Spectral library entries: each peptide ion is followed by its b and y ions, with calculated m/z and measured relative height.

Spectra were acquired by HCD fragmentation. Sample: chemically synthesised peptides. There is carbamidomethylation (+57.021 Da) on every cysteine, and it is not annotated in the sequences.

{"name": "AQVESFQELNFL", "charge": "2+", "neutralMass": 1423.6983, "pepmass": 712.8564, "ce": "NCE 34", "productMz": [132.102, 200.103, 279.170, 299.171, 393.213, 428.214, 515.246, 662.314, 790.373, 919.416, 1032.500], "h": [13, 100, 55, 27, 4, 13, 10, 8, 8, 18, 4], "ion": ["y1", "b2", "y2", "b3", "y3", "b4", "b5", "b6", "b7", "b8", "b9"]}

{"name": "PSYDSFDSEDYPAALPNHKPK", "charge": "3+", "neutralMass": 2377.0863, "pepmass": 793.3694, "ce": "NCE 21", "productMz": [147.113, 185.092, 244.166, 360.711, 463.182, 536.817, 618.348, 720.415, 783.899, 812.310, 841.413, 904.536, 914.947, 958.463, 1015.976, 1067.971, 1072.626, 1097.508, 1141.024, 1143.411, 1306.475], "h": [34, 47, 43, 21, 48, 100, 61, 65, 43, 30, 44, 24, 32, 40, 44, 32, 30, 58, 21, 32, 24], "ion": ["y1", "b2", "y2", "y6^2", "b4", "y10^2", "y11^2", "y6", "y14^2", "b7", "y15^2", "y8", "y16^2", "y17^2", "y18^2", "b19^2", "y10", "y19^2", "y20^2", "b10", "b11"]}

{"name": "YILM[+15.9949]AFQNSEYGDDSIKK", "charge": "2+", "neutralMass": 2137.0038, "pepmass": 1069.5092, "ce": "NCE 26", "productMz": [277.155, 390.239, 537.274, 608.311, 755.380, 762.399, 874.893, 931.435, 997.481, 1141.537, 1255.580, 1530.707], "h": [15, 15, 17, 17, 14, 26, 25, 100, 18, 25, 43, 17], "ion": ["b2", "b3", "b4", "b5", "b6", "y7", "y15^2", "y16^2", "b8", "y10", "y11", "y13"]}

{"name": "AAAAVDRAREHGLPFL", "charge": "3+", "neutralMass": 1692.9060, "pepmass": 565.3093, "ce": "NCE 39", "productMz": [132.102, 143.081, 214.119, 279.170, 285.156, 376.223, 384.224, 441.749, 506.270, 598.338, 603.310, 655.352, 659.852, 683.388, 705.386, 708.379, 726.389, 740.905, 776.423, 781.913, 811.942, 882.490, 1039.568], "h": [25, 25, 15, 16, 8, 16, 1, 4, 6, 4, 100, 2, 70, 1, 1, 8, 1, 3, 11, 6, 4, 1, 1], "ion": ["y1", "b2", "b3", "y2", "b4", "y3", "b5", "b9^2", "b10^2", "y10^2", "b12^2", "b7", "b13^2", "y6", "y12^2", "b14^2", "b8", "y13^2", "y14^2", "b15^2", "y15^2", "b9", "y9"]}

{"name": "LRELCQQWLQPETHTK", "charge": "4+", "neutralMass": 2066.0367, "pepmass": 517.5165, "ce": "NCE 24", "productMz": [147.113, 248.160, 256.663, 270.192, 318.507, 336.679, 356.685, 380.533, 385.219, 399.235, 400.708, 420.714, 423.219, 464.737, 465.905, 477.256, 486.267, 512.319, 557.777, 570.296, 614.319, 615.310, 634.325, 672.350, 678.348, 698.354, 712.362, 778.370, 800.408, 840.421, 928.467, 953.505, 1114.546, 1139.584], "h": [1, 3, 1, 4, 1, 14, 25, 4, 2, 5, 20, 3, 3, 18, 2, 12, 8, 27, 16, 41, 7, 4, 12, 24, 1, 6, 100, 1, 12, 10, 13, 4, 2, 1], "ion": ["y1", "y2", "b4^2", "b2", "y8^3", "b5^2", "y6^2", "y9^3", "y3", "b3", "b6^2", "y7^2", "y10^3", "b7^2", "y11^3", "y8^2", "y4", "b4", "b8^2", "y9^2", "b9^2", "y5", "y10^2", "b5", "b10^2", "y11^2", "y6", "y12^2", "b6", "y7", "b7", "y8", "b8", "y9"]}

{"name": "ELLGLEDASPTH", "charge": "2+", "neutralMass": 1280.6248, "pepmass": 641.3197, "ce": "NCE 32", "productMz": [156.077, 243.134, 257.124, 354.177, 356.218, 378.662, 413.239, 435.204, 441.209, 512.246, 520.256, 526.324, 576.798, 627.273, 655.366, 756.316, 869.400, 926.421, 1039.505], "h": [41, 81, 9, 100, 5, 1, 17, 3, 35, 27, 6, 3, 1, 45, 1, 62, 19, 84, 30], "ion": ["y1", "b2", "y2", "y3", "b3", "y7^2", "b4", "y8^2", "y4", "y5", "y10^2", "b5", "y11^2", "y6", "b6", "y7", "y8", "y9", "y10"]}

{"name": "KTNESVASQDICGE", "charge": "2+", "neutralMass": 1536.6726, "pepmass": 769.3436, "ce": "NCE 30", "productMz": [148.060, 205.082, 230.150, 344.193, 365.113, 365.690, 409.206, 473.235, 478.197, 530.749, 560.267, 587.291, 593.224, 659.336, 667.306, 695.817, 721.282, 730.373, 808.314, 817.405, 879.351, 945.464, 1060.491, 1173.575, 1333.605], "h": [9, 17, 1, 2, 100, 2, 1, 9, 6, 11, 7, 1, 4, 28, 2, 2, 4, 28, 4, 9, 4, 10, 47, 35, 3], "ion": ["y1", "y2", "b2", "b3", "y3", "b7^2", "b8^2", "b4", "y4", "b10^2", "b5", "b11^2", "y5", "b6", "b12^2", "b13^2", "y6", "b7", "y7", "b8", "y8", "b9", "b10", "b11", "b12"]}

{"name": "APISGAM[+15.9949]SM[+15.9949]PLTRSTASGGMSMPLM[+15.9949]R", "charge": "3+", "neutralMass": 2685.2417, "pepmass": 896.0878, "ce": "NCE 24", "productMz": [169.097, 175.119, 282.181, 369.213, 426.235, 497.272, 532.291, 663.332, 749.352, 750.364, 799.876, 802.892, 904.944, 978.462, 995.447, 1021.978, 1077.986, 1095.496, 1131.014, 1159.525, 1203.041, 1259.583], "h": [93, 9, 54, 51, 20, 22, 23, 8, 9, 15, 7, 7, 46, 10, 11, 17, 18, 50, 14, 68, 100, 32], "ion": ["b2", "y1", "b3", "b4", "b5", "b6", "y4", "y5", "y14^2", "y6", "y15^2", "b16^2", "y17^2", "y18^2", "y9", "y19^2", "b22^2", "y20^2", "y21^2", "y22^2", "y23^2", "y24^2"]}

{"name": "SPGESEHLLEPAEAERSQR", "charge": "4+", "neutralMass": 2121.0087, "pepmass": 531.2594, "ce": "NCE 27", "productMz": [175.119, 185.092, 242.114, 273.659, 348.512, 362.648, 371.156, 373.699, 390.210, 391.527, 419.190, 429.221, 438.220, 466.916, 473.739, 475.733, 512.602, 522.265, 540.254, 555.617, 578.276, 584.627, 586.786, 624.299, 627.641, 643.328, 646.649, 649.973, 679.000, 688.820, 699.870, 724.290, 768.400, 832.921, 837.374, 876.437, 950.458, 1079.500], "h": [1, 11, 2, 1, 5, 8, 2, 4, 1, 1, 8, 1, 1, 1, 1, 3, 7, 40, 5, 1, 1, 10, 19, 1, 7, 34, 100, 1, 17, 1, 11, 5, 2, 1, 1, 1, 1, 1], "ion": ["y1", "b2", "b3", "y4^2", "y9^3", "b7^2", "b4", "y6^2", "y3", "y10^3", "b8^2", "y11^3", "y7^2", "y12^3", "y8^2", "b9^2", "y13^3", "y9^2", "b10^2", "y14^3", "b16^3", "y15^3", "y10^2", "b12^2", "y16^3", "y11^2", "y17^3", "b18^3", "y18^3", "b13^2", "y12^2", "b7", "y13^2", "y14^2", "b8", "y15^2", "b9", "b10"]}

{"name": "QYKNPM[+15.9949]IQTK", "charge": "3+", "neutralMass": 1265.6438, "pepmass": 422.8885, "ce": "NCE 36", "productMz": [147.113, 248.160, 292.129, 367.199, 376.219, 446.223, 489.303, 636.339, 733.391], "h": [67, 100, 4, 44, 32, 4, 71, 32, 30], "ion": ["y1", "y2", "b2", "y6^2", "y3", "b7^2", "y4", "y5", "y6"]}

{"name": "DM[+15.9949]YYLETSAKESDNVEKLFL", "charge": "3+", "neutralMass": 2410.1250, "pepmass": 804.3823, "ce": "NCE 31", "productMz": [132.102, 263.070, 279.170, 426.133, 520.349, 589.196, 649.392, 661.354, 702.280, 740.388, 790.912, 855.433, 862.503, 911.975, 977.530, 993.507, 1064.562, 1075.039, 1193.605], "h": [12, 100, 18, 53, 11, 13, 6, 5, 5, 9, 15, 18, 5, 22, 6, 17, 8, 23, 5], "ion": ["y1", "b2", "y2", "b3", "y4", "b4", "y5", "y11^2", "b5", "y13^2", "y14^2", "y15^2", "y7", "y16^2", "y8", "y17^2", "y9", "y18^2", "y10"]}

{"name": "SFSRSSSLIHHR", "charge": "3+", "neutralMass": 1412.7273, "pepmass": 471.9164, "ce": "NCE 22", "productMz": [156.593, 175.119, 225.122, 235.108, 281.664, 312.178, 338.206, 370.172, 381.722, 426.714, 449.237, 468.754, 483.256, 551.786, 562.321, 590.321, 620.315, 652.305, 663.855, 675.405, 739.337, 852.421, 965.505, 1102.564], "h": [1, 25, 48, 5, 19, 33, 5, 2, 3, 9, 100, 2, 4, 31, 28, 40, 28, 2, 5, 2, 17, 49, 22, 4], "ion": ["y2^2", "y1", "y3^2", "b2", "y4^2", "y2", "y5^2", "b7^2", "y6^2", "b8^2", "y3", "y8^2", "b9^2", "b10^2", "y4", "y10^2", "b11^2", "b6", "y11^2", "y5", "b7", "b8", "b9", "b10"]}

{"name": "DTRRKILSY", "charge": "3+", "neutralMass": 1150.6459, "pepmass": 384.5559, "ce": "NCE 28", "productMz": [182.081, 217.082, 265.146, 269.113, 312.192, 329.193, 385.735, 442.277, 485.793, 529.284, 657.379, 770.463], "h": [69, 1, 1, 20, 1, 8, 17, 46, 100, 1, 1, 1], "ion": ["y1", "b2", "b4^2", "y2", "y5^2", "b5^2", "b6^2", "b7^2", "b8^2", "b4", "b5", "b6"]}